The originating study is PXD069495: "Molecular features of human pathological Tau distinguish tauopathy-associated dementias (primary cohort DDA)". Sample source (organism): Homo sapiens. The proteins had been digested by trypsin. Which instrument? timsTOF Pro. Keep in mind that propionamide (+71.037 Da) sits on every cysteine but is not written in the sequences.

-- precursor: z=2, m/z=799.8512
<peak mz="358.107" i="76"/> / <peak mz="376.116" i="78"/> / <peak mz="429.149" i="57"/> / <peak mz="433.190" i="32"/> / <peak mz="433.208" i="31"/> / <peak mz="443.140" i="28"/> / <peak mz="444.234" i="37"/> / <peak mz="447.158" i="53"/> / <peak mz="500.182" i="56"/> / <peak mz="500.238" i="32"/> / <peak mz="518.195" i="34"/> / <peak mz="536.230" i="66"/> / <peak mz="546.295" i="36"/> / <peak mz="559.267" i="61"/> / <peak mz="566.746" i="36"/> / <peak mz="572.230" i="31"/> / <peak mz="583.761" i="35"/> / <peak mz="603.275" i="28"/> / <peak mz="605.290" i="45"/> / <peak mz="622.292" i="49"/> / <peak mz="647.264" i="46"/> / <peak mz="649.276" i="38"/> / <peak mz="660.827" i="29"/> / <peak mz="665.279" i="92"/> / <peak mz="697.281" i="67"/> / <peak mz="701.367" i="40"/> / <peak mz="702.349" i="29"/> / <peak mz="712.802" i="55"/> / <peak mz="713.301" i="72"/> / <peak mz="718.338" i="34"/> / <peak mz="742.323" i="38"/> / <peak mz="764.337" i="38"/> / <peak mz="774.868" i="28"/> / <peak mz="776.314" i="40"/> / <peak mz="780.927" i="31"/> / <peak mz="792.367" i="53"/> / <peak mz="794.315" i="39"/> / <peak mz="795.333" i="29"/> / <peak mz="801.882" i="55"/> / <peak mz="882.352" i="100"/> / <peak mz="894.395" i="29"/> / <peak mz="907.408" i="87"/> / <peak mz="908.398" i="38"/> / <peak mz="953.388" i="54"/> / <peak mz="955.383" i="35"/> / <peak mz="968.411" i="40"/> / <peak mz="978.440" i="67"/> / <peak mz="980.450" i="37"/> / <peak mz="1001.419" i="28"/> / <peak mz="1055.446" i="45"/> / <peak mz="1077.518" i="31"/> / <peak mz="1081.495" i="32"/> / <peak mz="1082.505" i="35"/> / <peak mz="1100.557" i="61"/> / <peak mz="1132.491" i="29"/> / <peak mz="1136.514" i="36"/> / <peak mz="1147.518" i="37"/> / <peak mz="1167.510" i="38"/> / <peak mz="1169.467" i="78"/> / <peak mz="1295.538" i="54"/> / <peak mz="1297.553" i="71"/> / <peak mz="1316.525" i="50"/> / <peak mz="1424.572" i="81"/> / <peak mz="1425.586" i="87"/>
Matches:
#1 EDMAALEKDYEEVG (prob. 99%)
Chemical formula: C67H103N15O28S
Backbone bonds with an ion: 7 of 13
Precursor neutral mass: 1597.688 Da
Order taken from the database: E1-M3, E7-Y10, V13-G14
Peak labels: y4+ 433.190, y8+ 968.411, y9+ 1081.495, b3+ 376.116, b4+ 447.158, b5+ 518.195, b10++ 583.761, b11+ 1295.538, b12+ 1424.572, b12++ 712.802, b3-H2O+ 358.107, b4-H2O+ 429.149, b5-H2O+ 500.182, EKDY internal 536.230, b12++ 13C 713.301, y9+ 13C 1082.505, b12+ 13C 1425.586